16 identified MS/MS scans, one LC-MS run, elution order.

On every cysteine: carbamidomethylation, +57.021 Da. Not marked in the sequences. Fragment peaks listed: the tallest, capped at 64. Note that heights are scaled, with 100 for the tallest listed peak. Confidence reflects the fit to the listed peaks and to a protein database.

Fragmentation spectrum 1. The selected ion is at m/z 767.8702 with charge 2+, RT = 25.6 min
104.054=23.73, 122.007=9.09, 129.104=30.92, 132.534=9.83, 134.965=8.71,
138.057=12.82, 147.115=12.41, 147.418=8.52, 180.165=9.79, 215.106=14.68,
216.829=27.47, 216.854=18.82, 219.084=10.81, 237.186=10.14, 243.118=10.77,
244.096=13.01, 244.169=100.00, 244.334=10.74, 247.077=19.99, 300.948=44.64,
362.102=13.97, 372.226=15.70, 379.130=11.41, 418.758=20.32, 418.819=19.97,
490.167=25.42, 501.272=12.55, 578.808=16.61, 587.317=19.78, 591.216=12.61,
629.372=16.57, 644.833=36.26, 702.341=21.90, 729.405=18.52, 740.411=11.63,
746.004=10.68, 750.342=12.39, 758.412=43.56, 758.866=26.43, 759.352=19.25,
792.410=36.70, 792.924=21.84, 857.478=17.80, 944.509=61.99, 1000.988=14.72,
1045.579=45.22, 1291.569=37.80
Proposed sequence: MDDQTSVEKEQPK
Probability: 99%
PTMs: none
Molecular formula: C62H103N17O26S
Cleavages seen: 12 of 12
Protein: Multifunctional 2',3'-cyclic-nucleotide 2'-phosphodiesterase/5'-nucleotidase/3'-nucleotidase (CKN69_03320, A0A7Z8D091)
Ions assigned:
  104.054 immonium M
  129.104 y1-H2O
  147.115 y1
  219.084 a2
  244.096 DQ internal
  244.169 y2
  247.077 b2
  362.102 b3
  372.226 y3
  490.167 b4
  501.272 y4
  578.808 y10-NH3++
  587.317 y10++
  591.216 b5
  629.372 y5
  644.833 y11++
  702.341 y12++
  740.411 y6-H2O
  758.412 y6
  758.866 p-H2O++
  759.352 p-NH3++
  857.478 y7
  944.509 y8
  1045.579 y9
  1291.569 b11

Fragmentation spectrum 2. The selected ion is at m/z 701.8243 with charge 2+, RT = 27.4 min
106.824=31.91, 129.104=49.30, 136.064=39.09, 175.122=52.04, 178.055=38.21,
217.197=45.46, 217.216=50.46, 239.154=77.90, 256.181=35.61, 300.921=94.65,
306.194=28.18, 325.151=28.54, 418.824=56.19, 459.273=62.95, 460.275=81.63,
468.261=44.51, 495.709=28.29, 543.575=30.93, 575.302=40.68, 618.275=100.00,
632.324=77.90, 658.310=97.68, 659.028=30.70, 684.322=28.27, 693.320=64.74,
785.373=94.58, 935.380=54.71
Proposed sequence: VRPDMADGCPER
Probability: 90%
PTMs: only the fixed ones
Molecular formula: C55H91N19O20S2
Cleavages seen: 4 of 11
Ions assigned:
  175.122 y1
  239.154 b2-NH3
  256.181 b2
  468.261 b4
  618.275 y5
  693.320 p-NH3++
  785.373 b7
  935.380 y8

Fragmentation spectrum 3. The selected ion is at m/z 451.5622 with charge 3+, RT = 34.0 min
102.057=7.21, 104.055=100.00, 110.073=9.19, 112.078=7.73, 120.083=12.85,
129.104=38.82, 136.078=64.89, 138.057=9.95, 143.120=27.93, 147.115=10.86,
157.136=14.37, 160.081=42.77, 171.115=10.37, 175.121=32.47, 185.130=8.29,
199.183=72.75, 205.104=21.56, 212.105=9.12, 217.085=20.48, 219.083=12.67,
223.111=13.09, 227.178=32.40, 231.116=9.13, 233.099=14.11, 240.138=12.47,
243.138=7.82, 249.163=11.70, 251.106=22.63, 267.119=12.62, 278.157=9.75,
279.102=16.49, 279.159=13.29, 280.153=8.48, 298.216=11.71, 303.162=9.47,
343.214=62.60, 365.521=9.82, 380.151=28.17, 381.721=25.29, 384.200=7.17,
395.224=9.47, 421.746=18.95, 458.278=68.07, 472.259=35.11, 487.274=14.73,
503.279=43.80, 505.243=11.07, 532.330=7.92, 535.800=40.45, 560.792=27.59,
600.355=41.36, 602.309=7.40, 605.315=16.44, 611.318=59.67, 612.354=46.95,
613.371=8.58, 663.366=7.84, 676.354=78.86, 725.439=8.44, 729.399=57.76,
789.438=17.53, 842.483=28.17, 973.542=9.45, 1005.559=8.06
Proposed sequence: MTDYLEKEPAR
Probability: 99%
PTMs: none
Molecular formula: C58H93N15O20S
Cleavages seen: 9 of 10
Protein: Energy-coupling factor ABC transporter ATP-binding protein (CKN69_03785, A0A4R9CL19)
Ions assigned:
  102.057 immonium E
  104.055 immonium M
  136.078 immonium Y
  175.121 y1
  205.104 a2
  233.099 b2
  343.214 y3
  380.151 TDY internal
  421.746 y7++
  472.259 y4
  503.279 y8++
  560.792 y9++
  600.355 y5
  602.309 y10-H2O++
  611.318 y10++
  729.399 y6
  842.483 y7
  1005.559 y8

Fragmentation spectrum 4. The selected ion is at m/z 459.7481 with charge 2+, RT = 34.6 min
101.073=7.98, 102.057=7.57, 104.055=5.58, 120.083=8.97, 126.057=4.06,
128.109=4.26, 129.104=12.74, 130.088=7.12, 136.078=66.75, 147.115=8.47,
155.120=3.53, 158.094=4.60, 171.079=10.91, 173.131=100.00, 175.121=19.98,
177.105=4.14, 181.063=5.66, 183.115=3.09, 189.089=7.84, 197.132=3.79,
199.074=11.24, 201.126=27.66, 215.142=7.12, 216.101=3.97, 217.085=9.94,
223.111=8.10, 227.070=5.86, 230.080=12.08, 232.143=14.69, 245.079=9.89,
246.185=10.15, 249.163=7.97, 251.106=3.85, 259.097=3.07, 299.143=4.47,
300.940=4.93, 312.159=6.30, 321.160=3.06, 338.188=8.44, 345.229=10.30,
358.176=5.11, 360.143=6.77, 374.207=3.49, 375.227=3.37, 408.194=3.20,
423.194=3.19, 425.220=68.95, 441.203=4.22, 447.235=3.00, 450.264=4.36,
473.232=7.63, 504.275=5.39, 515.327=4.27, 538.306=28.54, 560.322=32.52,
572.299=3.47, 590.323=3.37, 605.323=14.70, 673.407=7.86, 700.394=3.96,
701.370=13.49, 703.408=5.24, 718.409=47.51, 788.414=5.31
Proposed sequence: EDITNIGR as its M+1 isotope
Probability: 90%
PTMs: none
Molecular formula: C37H64N12O15
Cleavages seen: 5 of 7
Ions assigned:
  102.057 a1
  158.094 y1-NH3
  175.121 y1
  217.085 a2
  227.070 b2-H2O
  232.143 y2
  245.079 b2
  345.229 y3
  441.203 b4-H2O
  560.322 y5
  673.407 y6

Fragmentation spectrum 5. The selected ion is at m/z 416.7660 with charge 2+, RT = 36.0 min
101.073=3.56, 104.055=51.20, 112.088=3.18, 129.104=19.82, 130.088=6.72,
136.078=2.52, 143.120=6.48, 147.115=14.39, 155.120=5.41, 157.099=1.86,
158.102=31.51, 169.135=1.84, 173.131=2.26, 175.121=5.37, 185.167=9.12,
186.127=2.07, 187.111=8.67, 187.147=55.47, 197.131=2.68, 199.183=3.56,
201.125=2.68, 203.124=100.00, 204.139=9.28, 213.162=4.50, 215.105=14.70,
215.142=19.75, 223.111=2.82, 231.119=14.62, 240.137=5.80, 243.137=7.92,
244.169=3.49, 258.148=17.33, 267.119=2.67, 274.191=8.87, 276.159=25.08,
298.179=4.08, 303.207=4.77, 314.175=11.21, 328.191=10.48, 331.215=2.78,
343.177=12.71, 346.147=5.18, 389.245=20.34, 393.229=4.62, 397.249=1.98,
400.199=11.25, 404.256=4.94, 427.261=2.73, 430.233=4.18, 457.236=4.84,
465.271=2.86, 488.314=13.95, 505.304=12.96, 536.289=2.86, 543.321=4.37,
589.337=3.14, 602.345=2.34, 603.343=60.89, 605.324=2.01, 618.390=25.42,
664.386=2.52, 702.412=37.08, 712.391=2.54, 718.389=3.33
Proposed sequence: TLITTVGK
Probability: 99%
PTMs: none
Molecular formula: C37H69N9O12
Cleavages seen: 6 of 7
Protein: DNA-directed RNA polymerase subunit beta' (rpoC, A0A2R7ZTM7)
Ions assigned:
  129.104 y1-H2O
  130.088 y1-NH3
  147.115 y1
  186.127 y2-H2O
  187.111 y2-NH3
  187.147 a2
  197.131 b2-H2O
  204.139 y2
  215.142 b2
  240.137 TVG-H2O internal
  258.148 TVG internal
  303.207 y3
  404.256 y4
  505.304 y5
  618.390 y6
Probably mixed in: MVDVIEK (2+, m/z 417.23): b2 231.119, y2 276.159, b3 346.147, y3 389.245, y4 488.314, y5 603.343, y6 702.412

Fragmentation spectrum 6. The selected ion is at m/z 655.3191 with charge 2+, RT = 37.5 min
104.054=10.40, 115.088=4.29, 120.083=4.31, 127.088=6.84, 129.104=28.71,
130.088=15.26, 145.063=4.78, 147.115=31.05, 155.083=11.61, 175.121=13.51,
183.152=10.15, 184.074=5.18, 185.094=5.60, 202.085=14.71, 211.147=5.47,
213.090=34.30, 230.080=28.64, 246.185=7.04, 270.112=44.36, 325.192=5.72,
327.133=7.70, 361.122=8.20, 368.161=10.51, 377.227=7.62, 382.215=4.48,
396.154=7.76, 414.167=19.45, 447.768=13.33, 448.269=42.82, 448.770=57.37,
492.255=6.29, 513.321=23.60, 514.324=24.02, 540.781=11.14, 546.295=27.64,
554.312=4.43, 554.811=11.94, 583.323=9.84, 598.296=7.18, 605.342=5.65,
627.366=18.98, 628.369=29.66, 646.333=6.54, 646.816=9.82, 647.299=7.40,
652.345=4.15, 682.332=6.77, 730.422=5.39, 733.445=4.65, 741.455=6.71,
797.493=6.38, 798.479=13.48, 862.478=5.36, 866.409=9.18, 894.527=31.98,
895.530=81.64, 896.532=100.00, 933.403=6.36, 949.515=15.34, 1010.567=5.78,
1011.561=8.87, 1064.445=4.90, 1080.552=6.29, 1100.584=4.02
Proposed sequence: NDMSEKLDMVK
Probability: 99%
PTMs: none
Molecular formula: C53H92N14O20S2
Cleavages seen: 9 of 10
Ions assigned:
  104.054 immonium M
  129.104 y1-H2O
  130.088 y1-NH3
  147.115 y1
  202.085 a2
  230.080 b2
  246.185 y2
  361.122 b3
  377.227 y3
  492.255 y4
  540.781 y9++
  598.296 y10++
  605.342 y5
  862.478 y7
  933.403 b8
  949.515 y8
  1064.445 b9
  1080.552 y9
Probably mixed in: SGGPDPGINPQLR (2+, m/z 654.35): b2 145.063, y1 175.121, b5 414.167, y4 513.321, y5 627.366, y8 894.527

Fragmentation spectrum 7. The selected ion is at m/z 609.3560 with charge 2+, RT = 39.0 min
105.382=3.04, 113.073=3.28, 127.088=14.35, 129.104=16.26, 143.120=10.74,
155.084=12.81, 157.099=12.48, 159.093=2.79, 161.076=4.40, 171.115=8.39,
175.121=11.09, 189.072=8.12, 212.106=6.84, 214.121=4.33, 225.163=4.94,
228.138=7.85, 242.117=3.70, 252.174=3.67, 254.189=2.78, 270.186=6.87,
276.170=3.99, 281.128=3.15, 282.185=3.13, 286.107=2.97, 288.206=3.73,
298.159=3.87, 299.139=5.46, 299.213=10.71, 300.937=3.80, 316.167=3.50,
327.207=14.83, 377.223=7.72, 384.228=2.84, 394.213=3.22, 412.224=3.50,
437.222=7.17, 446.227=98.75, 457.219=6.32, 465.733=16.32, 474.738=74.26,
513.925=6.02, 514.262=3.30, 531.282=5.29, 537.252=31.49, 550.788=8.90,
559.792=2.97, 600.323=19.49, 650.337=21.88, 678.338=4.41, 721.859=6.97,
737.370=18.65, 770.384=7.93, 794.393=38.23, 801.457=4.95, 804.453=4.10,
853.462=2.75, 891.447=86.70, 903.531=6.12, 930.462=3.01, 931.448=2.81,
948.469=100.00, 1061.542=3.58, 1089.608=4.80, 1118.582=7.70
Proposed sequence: KWVDTGVATLK
Probability: 90%
PTMs: none
Molecular formula: C56H92N14O16
Cleavages seen: 3 of 10
Ions assigned:
  159.093 immonium W
  298.159 b2-NH3
  394.213 y8-NH3++
  804.453 y8
  903.531 y9
  1089.608 y10

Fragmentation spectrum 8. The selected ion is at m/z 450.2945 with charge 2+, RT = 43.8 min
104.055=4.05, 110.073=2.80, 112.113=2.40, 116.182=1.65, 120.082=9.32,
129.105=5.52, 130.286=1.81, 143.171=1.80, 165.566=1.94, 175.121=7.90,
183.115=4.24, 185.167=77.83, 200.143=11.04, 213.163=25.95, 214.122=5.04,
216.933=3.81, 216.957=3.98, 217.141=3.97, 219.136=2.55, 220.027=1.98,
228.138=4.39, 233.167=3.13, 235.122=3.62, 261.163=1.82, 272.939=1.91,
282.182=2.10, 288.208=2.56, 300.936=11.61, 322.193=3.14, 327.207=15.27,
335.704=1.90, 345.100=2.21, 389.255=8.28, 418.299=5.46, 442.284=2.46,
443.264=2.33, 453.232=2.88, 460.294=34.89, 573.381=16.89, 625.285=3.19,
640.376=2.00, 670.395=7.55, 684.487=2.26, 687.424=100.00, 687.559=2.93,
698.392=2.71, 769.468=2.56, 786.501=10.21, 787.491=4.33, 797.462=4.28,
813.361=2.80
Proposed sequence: LVNIATLR
Probability: 99%
PTMs: none
Molecular formula: C40H74N12O11
Cleavages seen: 7 of 7
Protein: DNA repair protein RecN (recN, A0AAW8RAX9)
Ions assigned:
  175.121 y1
  185.167 a2
  200.143 NI-CO internal
  213.163 b2
  214.122 VN internal
  228.138 NI internal
  288.208 y2
  327.207 b3
  335.704 y6-NH3++
  389.255 y3
  442.284 y4-H2O
  443.264 y4-NH3
  460.294 y4
  573.381 y5
  670.395 y6-NH3
  687.424 y6
  769.468 y7-NH3
  786.501 y7

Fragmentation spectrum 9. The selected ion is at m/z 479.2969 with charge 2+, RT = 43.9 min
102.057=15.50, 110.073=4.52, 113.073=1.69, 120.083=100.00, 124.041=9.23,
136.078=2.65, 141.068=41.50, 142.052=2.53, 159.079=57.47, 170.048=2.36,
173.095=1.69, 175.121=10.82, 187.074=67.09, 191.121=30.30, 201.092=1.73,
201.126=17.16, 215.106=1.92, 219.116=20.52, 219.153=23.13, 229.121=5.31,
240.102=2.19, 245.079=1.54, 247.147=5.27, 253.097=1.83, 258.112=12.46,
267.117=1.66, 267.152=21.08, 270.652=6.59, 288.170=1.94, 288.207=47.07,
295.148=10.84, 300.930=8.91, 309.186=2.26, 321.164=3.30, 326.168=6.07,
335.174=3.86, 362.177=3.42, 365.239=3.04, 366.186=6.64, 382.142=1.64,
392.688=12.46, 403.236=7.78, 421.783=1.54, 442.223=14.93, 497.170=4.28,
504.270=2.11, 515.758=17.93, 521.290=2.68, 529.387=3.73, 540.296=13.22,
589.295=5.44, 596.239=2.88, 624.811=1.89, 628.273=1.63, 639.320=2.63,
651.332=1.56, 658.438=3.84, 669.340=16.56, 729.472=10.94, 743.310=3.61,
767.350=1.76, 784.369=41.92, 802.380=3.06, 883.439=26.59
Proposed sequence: DIAEILKR
Probability: 90%
PTMs: none
Molecular formula: C42H76N12O13
Cleavages seen: 5 of 7
Protein: Small ribosomal subunit protein uS8 (rpsH, A0A2R7ZUB7)
Ions assigned:
  102.057 immonium E
  175.121 y1
  201.126 a2
  229.121 b2
  365.239 y6++
  421.783 y7++
  529.387 y4
  658.438 y5
  729.472 y6
Probably mixed in: GEAFFVDEHDLR (3+, m/z 478.90): b2 187.074, b3 258.112, y2 288.207, y3 403.236, y4 540.296, y5 669.340, y6 784.369, y7 883.439

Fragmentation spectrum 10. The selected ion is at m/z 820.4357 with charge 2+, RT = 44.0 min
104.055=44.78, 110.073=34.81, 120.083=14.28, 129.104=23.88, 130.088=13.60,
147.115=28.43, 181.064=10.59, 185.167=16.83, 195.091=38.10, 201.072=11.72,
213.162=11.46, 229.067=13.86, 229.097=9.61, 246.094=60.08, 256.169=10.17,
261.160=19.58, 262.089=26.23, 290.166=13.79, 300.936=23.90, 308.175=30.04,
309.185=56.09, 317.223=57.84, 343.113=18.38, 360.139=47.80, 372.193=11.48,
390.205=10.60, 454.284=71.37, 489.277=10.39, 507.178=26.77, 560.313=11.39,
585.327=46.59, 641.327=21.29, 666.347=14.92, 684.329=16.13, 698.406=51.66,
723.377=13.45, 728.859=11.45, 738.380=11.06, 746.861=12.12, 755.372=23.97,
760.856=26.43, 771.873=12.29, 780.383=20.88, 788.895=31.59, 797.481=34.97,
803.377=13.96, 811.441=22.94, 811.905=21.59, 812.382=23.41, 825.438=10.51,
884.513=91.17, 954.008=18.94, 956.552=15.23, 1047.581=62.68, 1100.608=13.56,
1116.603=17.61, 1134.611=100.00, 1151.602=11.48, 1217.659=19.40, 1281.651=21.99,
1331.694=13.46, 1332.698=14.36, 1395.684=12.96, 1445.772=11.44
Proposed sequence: HGLTMGSPVSLAVENK
Probability: 99%
PTMs: none
Molecular formula: C70H118N20O23S
Cleavages seen: 9 of 15
Protein: Chorismate synthase (aroC, A0A2R8A3T9)
Ions assigned:
  104.055 immonium M
  110.073 immonium H
  129.104 y1-H2O
  130.088 y1-NH3
  147.115 y1
  195.091 b2
  261.160 y2
  290.166 b3-H2O
  308.175 b3
  372.193 y3-H2O
  390.205 y3
  489.277 y4
  560.313 y5
  684.329 b7
  738.380 b15-H2O++
  811.441 p-H2O++
  956.552 y9
  1100.608 y11
  1151.602 b12
  1332.698 y13
  1445.772 y14
Probably mixed in: MNNM[Oxidation]SYSVLMHGLK (2+, m/z 820.89): b2 246.094, y3 317.223, b3 360.139, y4 454.284, b4 507.178, y5 585.327, y6 698.406, y7 797.481, y8 884.513, y9 1047.581, y10 1134.611, y11 1281.651, y12 1395.684

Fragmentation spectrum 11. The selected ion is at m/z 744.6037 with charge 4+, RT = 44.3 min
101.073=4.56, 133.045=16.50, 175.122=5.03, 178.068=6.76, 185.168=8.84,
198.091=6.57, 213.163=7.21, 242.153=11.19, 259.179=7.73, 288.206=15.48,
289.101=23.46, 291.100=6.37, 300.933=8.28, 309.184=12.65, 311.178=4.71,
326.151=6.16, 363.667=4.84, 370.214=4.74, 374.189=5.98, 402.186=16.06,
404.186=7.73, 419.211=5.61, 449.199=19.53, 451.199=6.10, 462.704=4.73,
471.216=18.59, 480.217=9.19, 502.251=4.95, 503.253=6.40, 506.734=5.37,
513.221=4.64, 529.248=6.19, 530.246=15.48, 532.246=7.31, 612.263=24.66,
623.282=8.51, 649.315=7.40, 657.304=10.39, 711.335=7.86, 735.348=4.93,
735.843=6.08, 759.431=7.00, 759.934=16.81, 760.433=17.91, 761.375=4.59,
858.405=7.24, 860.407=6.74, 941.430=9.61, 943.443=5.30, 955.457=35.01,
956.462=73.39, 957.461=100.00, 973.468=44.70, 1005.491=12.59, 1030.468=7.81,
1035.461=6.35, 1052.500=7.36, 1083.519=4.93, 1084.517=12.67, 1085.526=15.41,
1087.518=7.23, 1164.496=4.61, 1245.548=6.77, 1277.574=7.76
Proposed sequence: RNEEQSQSAPASNQAEKDPFGDWDIR
Probability: 90%
PTMs: none
Molecular formula: C124H187N39O47
Cleavages seen: 8 of 25
Protein: Cell division protein FtsZ (ftsZ, A0AAW8R9A9)
Ions assigned:
  101.073 immonium Q
  175.122 y1
  288.206 y2
  363.667 b6-H2O++
  471.216 b8-H2O++
  480.217 b8++
  503.253 y8++
  506.734 b9-H2O++
  529.248 b4
  649.315 y17+++
  657.304 b5
  973.468 y17++
  1005.491 y8
  1030.468 b9
  1052.500 y19++

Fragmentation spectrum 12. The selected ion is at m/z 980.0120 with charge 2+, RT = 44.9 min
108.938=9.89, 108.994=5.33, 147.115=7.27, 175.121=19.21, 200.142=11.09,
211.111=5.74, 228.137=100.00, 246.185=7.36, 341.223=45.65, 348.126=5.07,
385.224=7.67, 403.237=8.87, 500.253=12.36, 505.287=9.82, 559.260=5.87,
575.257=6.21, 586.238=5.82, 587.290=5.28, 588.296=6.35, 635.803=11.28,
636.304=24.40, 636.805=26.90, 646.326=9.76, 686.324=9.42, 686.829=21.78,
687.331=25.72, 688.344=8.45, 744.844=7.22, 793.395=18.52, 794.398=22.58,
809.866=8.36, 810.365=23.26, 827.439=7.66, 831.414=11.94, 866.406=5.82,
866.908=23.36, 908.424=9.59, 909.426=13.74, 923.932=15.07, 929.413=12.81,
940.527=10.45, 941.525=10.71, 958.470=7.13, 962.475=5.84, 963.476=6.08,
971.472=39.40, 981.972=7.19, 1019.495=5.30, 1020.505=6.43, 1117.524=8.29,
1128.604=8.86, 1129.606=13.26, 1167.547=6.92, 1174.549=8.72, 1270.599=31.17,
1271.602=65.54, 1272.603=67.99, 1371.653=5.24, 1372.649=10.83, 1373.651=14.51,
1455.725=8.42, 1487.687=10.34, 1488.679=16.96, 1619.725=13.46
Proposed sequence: RIDDEVVISTPGGDMQVK
Probability: 90%
PTMs: none
Molecular formula: C82H139N23O30S
Cleavages seen: 9 of 17
Protein: Transcription elongation factor GreA (greA, A0A2R8A0Z4)
Ions assigned:
  147.115 y1
  246.185 y2
  385.224 b3
  500.253 b4
  505.287 y4
  793.395 b15++
  827.439 b7
  831.414 y8
  940.527 b8
  941.525 b8 M+1
  1019.495 y10
  1020.505 y10 M+1
  1128.604 b10

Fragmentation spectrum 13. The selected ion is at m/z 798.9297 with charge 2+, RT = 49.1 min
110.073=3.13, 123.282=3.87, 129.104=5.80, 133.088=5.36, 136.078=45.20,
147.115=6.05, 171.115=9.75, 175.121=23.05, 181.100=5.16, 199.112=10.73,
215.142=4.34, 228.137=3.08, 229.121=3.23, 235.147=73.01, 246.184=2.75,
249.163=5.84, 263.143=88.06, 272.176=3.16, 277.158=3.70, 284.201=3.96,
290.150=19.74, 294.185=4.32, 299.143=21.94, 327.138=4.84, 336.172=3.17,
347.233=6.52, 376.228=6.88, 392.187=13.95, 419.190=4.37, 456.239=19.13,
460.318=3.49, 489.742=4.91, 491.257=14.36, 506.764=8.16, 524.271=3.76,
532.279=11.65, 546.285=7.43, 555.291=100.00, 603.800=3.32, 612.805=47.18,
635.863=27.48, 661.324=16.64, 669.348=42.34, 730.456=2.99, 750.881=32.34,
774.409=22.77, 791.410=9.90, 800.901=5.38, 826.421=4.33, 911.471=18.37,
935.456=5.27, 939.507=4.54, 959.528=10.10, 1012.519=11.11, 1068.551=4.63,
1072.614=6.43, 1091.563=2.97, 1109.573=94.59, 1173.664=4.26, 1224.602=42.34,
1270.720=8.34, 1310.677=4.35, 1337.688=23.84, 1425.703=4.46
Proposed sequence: YYPTINDNGVITVK
Probability: 90%
PTMs: none
Molecular formula: C73H113N17O23
Cleavages seen: 9 of 13
Protein: Beta-lactamase-related domain-containing protein (CKN69_05765, A0A7Z8CYU7)
Ions assigned:
  129.104 y1-H2O
  136.078 immonium Y
  147.115 y1
  246.184 y2
  299.143 a2
  327.138 b2
  347.233 y3
  460.318 y4
  635.863 y12++
  730.456 y7
  959.528 y9
  1072.614 y10
  1173.664 y11
  1270.720 y12

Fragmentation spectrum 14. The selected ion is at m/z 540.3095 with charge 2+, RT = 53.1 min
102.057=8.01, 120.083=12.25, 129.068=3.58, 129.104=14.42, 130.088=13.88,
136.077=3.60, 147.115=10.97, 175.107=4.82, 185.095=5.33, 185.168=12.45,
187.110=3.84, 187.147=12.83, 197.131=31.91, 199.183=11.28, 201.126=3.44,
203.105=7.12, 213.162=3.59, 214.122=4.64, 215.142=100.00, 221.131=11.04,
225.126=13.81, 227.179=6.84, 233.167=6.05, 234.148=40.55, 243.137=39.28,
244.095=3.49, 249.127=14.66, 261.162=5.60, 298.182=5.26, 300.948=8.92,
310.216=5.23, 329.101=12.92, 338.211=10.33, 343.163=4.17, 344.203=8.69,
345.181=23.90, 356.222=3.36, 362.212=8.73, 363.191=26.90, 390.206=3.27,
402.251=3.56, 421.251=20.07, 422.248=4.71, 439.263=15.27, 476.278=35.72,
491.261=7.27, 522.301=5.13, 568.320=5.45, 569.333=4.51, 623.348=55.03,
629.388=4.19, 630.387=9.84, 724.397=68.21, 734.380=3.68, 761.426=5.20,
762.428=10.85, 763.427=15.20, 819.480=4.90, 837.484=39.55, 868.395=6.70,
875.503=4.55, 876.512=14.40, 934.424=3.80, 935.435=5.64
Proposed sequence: ELLTFIESK
Probability: 99%
PTMs: none
Molecular formula: C50H82N10O16
Cleavages seen: 7 of 8
Ions assigned:
  102.057 a1
  120.083 immonium F
  129.104 y1-H2O
  130.088 y1-NH3
  147.115 y1
  199.183 LL-CO internal
  215.142 a2
  221.131 TF-CO internal
  225.126 b2-H2O
  227.179 LL internal
  233.167 FI-CO internal
  234.148 y2
  243.137 b2
  249.127 TF internal
  261.162 FI internal
  338.211 b3-H2O
  344.203 LTF-H2O internal
  345.181 y3-H2O
  356.222 b3
  362.212 LTF internal
  363.191 y3
  390.206 FIE internal
  439.263 b4-H2O
  476.278 y4
  623.348 y5
  724.397 y6
  837.484 y7

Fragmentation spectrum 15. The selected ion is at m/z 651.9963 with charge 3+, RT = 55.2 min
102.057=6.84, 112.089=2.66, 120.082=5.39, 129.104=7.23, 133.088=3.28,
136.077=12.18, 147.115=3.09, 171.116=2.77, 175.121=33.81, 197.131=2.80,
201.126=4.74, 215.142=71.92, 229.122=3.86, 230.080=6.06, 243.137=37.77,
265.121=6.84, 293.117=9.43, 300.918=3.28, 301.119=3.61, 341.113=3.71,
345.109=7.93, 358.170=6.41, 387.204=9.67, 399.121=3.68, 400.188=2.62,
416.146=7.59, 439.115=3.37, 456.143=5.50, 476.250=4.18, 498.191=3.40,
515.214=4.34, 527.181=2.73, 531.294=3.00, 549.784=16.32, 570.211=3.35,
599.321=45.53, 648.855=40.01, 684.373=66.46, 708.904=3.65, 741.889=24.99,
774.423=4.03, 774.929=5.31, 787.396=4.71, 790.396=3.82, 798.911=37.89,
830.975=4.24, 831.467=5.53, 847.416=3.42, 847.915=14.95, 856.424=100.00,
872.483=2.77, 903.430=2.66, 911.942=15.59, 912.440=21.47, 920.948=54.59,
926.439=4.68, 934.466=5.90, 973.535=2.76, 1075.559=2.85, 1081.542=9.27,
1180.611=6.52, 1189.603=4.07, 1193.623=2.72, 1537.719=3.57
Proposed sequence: IEDNDAVVFFNFRPDR
Probability: 99%
PTMs: none
Molecular formula: C88H128N24O27
Cleavages seen: 11 of 15
Protein: 2,3-bisphosphoglycerate-independent phosphoglycerate mutase (gpmI, A0A2R7ZYQ7)
Ions assigned:
  102.057 immonium E
  112.089 immonium R-NH3
  120.082 immonium F
  171.116 AV internal
  175.121 y1
  215.142 a2
  230.080 DN internal
  243.137 b2
  301.119 NDA internal
  345.109 DND internal
  358.170 b3
  387.204 y3
  400.188 NDAV internal
  416.146 DNDA internal
  476.250 y7++
  549.784 y8++
  570.211 b5-NH3
  599.321 y9++
  648.855 y10++
  684.373 y11++
  741.889 y12++
  787.396 y6-NH3
  790.396 y13-NH3++
  798.911 y13++
  847.416 y14-H2O++
  847.915 y14-NH3++
  856.424 y14++
  911.942 y15-H2O++
  912.440 y15-NH3++
  920.948 y15++
  934.466 y7-NH3
  1081.542 y8-NH3
  1180.611 y9-NH3

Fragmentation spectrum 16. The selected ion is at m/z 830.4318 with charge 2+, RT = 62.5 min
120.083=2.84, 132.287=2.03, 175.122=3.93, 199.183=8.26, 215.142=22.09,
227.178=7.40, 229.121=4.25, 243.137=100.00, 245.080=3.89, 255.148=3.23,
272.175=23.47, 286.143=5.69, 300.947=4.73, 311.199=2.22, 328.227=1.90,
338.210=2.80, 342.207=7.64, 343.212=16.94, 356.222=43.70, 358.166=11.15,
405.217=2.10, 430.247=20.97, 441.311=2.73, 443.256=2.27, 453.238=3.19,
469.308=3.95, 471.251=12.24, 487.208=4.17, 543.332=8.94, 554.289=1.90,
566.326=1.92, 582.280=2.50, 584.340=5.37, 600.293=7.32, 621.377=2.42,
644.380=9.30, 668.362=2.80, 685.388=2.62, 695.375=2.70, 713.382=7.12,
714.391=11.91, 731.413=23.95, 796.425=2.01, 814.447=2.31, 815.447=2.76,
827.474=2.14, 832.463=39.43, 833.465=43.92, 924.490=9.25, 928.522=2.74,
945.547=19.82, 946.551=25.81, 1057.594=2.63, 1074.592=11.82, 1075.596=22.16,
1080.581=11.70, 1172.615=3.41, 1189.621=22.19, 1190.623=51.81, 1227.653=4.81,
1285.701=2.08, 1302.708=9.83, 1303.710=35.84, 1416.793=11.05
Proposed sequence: VADFFGVSTDYLLGR
Probability: 90%
PTMs: none
Molecular formula: C77H114N18O23
Cleavages seen: 6 of 14
Protein: Transcriptional regulator (CKN69_00795, A0A5F0MHI5)
Ions assigned:
  120.083 immonium F
  175.122 y1
  286.143 b3
  621.377 y5
  924.490 y8
  1080.581 y10
  1227.653 y11
Probably mixed in: LEILDELTSTISAPR (2+, m/z 829.47): b2 243.137, y2 272.175, y3 343.212, b3 356.222, y4 430.247, b4 469.308, y5 543.332, b5 584.340, y6 644.380, b6 713.382, y7 731.413, y8 832.463, y9 945.547, y10 1074.592, y11 1189.621, y12 1302.708

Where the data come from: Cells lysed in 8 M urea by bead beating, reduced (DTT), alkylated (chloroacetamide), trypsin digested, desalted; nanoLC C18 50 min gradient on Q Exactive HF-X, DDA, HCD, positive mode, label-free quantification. Experimental condition: material: bacterial cells; medium: meat simulation medium; time: exponential growth phase. Enzymatic digestion was performed using trypsin. Instrument used: Q Exactive HF-X. Fragmentation used: HCD.